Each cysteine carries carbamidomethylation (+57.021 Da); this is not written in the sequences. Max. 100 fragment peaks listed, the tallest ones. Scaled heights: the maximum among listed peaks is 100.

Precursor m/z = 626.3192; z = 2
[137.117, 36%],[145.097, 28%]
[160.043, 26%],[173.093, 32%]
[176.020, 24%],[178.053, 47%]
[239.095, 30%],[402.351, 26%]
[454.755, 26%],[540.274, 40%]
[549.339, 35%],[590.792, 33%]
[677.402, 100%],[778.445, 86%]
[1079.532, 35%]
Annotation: {"y4": 549.339, "y6 +GA": 677.402, "y7 +T": 778.445, "y10 +GDE": 1079.532, "y10^2": 540.274, "y11^2 +T": 590.792, "b2 +AT": 173.093, "a2": 145.097}
Leading candidate: ATGDETGAK[Label:13C(6)15N(2)]VER[Label:13C(6)15N(4)] 0.85
Precursor error: +1.3 ppm
Cleavages seen: 5 of 11
Source protein: Small ribosomal subunit protein eS1 (RPS3A, P61247)
Measured neutral mass: 1250.624 Da

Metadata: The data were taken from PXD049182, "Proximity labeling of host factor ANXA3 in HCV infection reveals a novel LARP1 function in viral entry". Sample details: organism: Homo sapiens; hepatitis C virus; strain: Huh7.5; material: cell lysate streptavidin pull-down; extract: biotinylated proteins, streptavidin enrichment, in-gel trypsin digest. The digesting enzyme was trypsin. Measured on Q Exactive (HCD).